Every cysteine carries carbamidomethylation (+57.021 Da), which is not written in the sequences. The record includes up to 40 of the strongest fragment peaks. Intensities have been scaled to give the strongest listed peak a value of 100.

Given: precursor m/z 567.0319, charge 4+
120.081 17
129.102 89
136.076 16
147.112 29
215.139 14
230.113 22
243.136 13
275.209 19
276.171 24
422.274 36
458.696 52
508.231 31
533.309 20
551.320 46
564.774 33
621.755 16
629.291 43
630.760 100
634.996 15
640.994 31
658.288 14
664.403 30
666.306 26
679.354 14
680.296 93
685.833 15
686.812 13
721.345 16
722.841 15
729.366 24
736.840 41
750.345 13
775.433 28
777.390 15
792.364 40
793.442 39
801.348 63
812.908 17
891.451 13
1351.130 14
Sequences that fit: {"TQDPAKAPNSPDVLEIEFKK plus a calcium ion in place of two protons (+37.947 Da), site not determined": "90%"}
From protein: Argininosuccinate synthase (Ass1, P16460)
Residues: 210-229
Assigned peaks:
120.081 17 imm(F)
129.102 89 y1-H2O
136.076 16 unknown
147.112 29 y1
215.139 14 internal LE-CO
230.113 22 b2
243.136 13 internal LE
275.209 19 y2
276.171 24 internal FK
422.274 36 y3
458.696 52 unknown
508.231 31 unknown
533.309 20 y4-H2O
551.320 46 y4
564.774 33 unknown
621.755 16 b12-H2O++
629.291 43 unknown
630.760 100 b12++
634.996 15 unknown
640.994 31 y17+++
658.288 14 unknown
664.403 30 y5
666.306 26 unknown
679.354 14 unknown
680.296 93 b13++
685.833 15 unknown
686.812 13 unknown
721.345 16 unknown
722.841 15 unknown
729.366 24 unknown
736.840 41 b14++
750.345 13 unknown
775.433 28 y6-H2O
777.390 15 y13++
792.364 40 b15-H2O++
793.442 39 y6
801.348 63 b15++
812.908 17 y14++
891.451 13 unknown
1351.130 14 unknown

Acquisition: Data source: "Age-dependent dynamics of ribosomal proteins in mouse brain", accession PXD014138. Taxonomy: Mus musculus. Experimental condition: strain: CD-1 IGS. Digested with trypsin. Instrument = Orbitrap Fusion.